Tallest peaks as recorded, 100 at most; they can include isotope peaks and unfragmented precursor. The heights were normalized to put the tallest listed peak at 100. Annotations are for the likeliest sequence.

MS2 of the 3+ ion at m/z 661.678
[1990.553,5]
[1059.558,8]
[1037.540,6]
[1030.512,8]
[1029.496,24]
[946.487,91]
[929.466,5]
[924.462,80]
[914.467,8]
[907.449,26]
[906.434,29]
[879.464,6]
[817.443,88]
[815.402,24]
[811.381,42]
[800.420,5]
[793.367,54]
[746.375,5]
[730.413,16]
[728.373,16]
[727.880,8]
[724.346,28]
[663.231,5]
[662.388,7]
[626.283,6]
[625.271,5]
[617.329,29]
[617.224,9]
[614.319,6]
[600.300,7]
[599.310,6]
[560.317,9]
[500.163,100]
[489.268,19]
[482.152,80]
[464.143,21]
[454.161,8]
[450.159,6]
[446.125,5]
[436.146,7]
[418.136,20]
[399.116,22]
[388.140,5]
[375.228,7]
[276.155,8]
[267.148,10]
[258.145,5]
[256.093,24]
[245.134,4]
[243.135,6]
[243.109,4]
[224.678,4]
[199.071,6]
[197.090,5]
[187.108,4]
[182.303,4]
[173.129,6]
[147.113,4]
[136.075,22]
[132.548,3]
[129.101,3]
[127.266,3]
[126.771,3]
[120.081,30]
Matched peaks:
y(1)	147.11
y(2)	276.16
y(3)	375.23
y(4)	489.27
y(5)	617.33
y(6)	730.41
y(7)	817.44
y(8)	946.49
y(9)	1059.56
b(2)	245.13
b(5)	625.27
b(6)	724.35
b(7)	811.38
b(8)	924.46
b(9)	1037.54
y(1)-H2O	129.10
y(2)-H2O	258.15
y(5)-H2O	599.31
y(5)-NH3	600.30
y(7)-NH3	800.42
y(8)-NH3	929.47
b(7)-H2O	793.37
b(8)-H2O	906.43
internal VS	187.11
internal QN	243.11
internal IE	243.14
Best candidate: IMEHNVSLIESLQNVEK 99%
Mods: none; Formula: C85H143N23O29S; Measured neutral mass: 1982.012 Da; Residues whose order the peaks leave open: I1-M2, E3-N5

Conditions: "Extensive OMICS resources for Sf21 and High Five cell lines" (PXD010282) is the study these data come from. Species listed for the study: Spodoptera frugiperda and Trichoplusia ni. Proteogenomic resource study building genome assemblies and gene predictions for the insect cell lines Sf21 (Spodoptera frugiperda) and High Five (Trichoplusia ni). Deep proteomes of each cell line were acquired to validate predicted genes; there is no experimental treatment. Sample details: strain: High Five; material: cells; extract: tryptic peptides, high pH reversed-phase prefractionated; method: MaxQuant Andromeda peak list, HCD FTMS. The proteins were cleaved with trypsin. Charge deconvolution was applied to those fragments whose charge was readable.